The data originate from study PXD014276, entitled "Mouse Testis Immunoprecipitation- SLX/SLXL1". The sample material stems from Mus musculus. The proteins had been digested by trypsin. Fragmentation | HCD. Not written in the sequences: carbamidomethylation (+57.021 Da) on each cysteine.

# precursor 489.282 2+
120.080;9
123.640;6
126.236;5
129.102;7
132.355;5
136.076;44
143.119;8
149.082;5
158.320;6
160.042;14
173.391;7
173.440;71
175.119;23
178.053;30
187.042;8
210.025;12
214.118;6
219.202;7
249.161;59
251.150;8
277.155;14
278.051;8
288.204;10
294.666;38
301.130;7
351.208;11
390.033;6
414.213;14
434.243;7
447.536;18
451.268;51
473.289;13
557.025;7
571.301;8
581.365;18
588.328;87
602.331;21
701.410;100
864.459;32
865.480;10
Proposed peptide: LYLHYLR 0.99
Matched intensity: 63%
Bonds covered: 6 of 6
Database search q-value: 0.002
Protein match: Pericentrin (Pcnt, P48725)
Protein positions: 2697-2703
Protein's organism: Mus musculus
Fragment matches:
175.119,y(1)
288.204,y(2)
451.268,y(3)
588.328,y(4)
294.666,y(4)²⁺
701.410,y(5)
351.208,y(5)²⁺
864.459,y(6)
277.155,b(2)
434.243,y(3)-NH3
571.301,y(4)-NH3
249.161,a(2)
251.150,LH internal
301.130,HY internal
414.213,YLH internal
136.076,immonium Y